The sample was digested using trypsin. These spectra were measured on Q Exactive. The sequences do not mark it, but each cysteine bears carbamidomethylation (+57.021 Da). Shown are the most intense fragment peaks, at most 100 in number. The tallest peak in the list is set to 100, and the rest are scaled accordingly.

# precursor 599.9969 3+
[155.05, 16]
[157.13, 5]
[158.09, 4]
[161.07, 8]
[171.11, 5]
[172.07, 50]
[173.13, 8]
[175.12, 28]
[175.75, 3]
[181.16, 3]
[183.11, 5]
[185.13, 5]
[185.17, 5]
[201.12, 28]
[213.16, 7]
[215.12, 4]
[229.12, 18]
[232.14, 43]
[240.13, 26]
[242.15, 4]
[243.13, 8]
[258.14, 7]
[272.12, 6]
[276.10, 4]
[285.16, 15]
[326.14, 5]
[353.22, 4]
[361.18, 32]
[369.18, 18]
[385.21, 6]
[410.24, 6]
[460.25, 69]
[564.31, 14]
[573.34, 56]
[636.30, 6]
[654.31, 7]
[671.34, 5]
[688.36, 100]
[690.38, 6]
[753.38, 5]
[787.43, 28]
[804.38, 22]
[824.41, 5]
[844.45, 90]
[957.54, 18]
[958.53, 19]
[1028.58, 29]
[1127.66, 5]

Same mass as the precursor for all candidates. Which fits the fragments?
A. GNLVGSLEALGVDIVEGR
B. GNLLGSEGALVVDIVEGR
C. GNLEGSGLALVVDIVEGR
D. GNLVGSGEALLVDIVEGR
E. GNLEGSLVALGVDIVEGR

The answer is E. b and y ions that find a matching peak: 12 for A, 11 for B, 9 for C, 9 for D and 14 for E.

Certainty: 99%
Assignments: b2-NH3 = 155.05; int(AL-CO) = 157.13; y1-NH3 = 158.09; int(VA) = 171.11; b2 = 172.07; int(SL-CO) = 173.13; y1 = 175.12; int(SL-H2O) = 183.11; int(AL) = 185.13; int(LV-CO) = 185.17; int(SL) = 201.12; int(LV) = 213.16; y2-NH3 = 215.12; int(DI) = 229.12; y2 = 232.14; int(GSL-H2O) = 240.13; int(ALG) = 242.15; int(LE) = 243.13; int(GSL) = 258.14; int(GVD) = 272.12; b3 = 285.16; y3 = 361.18; y7-H2O++ = 385.21; y4 = 460.25; y5 = 573.34; b7-NH3 = 654.31; b7 = 671.34; y6 = 688.36; b8-NH3 = 753.38; y7 = 787.43; b9-NH3 = 824.41; y8 = 844.45; y9 = 957.54; y9 13C = 958.53; y10 = 1028.58; y11 = 1127.66